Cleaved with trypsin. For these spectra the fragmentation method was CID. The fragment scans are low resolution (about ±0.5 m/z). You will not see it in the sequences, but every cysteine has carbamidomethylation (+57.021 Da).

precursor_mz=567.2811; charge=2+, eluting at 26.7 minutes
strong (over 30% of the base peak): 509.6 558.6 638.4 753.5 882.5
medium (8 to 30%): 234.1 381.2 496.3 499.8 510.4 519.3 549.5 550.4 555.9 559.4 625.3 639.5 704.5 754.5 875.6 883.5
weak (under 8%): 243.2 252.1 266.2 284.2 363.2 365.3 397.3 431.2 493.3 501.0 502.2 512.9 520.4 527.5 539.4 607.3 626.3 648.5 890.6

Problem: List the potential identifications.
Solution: DK(+8.01)EDEPLNR(+10.01) (confidence 98%)

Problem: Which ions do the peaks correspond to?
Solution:
* 558.6 = prec-H2O++
* 509.6 = y4
* 882.5 = y7
* 753.5 = y6
* 638.4 = y5
* 883.5 = y7 13C
* 496.3 = b4
* 754.5 = y6 13C
* 234.1 = b2-H2O
* 625.3 = b5
* 381.2 = b3
* 639.5 = y5 13C
* 363.2 = b3-H2O
* 252.1 = b2
* 607.3 = b5-H2O
* 626.3 = b5 13C

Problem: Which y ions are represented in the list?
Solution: y4, y5, y6 and y7.

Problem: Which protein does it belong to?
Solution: 6-phosphogluconate dehydrogenase, decarboxylating (NWMN_2201, A0A0H3KID5), residues 268 to 276.